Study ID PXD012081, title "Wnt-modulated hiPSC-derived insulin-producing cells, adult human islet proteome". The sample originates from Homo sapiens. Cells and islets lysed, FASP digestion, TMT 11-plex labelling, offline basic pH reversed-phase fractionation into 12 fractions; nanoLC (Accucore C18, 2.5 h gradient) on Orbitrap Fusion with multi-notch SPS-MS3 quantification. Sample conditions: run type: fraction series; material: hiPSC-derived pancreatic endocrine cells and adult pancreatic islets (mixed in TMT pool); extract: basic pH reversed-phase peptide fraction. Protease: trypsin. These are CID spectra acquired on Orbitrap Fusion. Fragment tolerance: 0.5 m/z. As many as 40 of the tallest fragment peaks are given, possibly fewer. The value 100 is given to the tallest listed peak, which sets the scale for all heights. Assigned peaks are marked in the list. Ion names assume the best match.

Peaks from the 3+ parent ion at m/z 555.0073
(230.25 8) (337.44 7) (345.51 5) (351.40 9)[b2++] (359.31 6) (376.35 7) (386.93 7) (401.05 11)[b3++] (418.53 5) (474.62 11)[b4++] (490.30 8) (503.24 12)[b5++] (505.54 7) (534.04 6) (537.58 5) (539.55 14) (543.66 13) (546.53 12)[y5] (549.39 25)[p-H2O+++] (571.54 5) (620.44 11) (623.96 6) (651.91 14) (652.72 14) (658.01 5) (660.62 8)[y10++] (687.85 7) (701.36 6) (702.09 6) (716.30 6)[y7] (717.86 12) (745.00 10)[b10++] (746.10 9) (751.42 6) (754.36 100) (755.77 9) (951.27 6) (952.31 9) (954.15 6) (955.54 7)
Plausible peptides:
#1 (+229.16)-NK(+229.16)VFGLQGVSR (very strong)
Mods: a TMT 6/10/11-plex tag on the N-terminus and a TMT 6/10/11-plex tag on K2; Chemical formula: C69[13C]8H129N19[15N]2O19; Calculated mass: 1661.9983 Da; Matched intensity: 23%; Backbone bonds with an ion: 7 of 10; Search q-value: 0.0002; Protein match: Dihydropyrimidinase-related protein 1 (CRMP1, Q14194); Residues: 486-496; Neutral mass: 1662.000 Da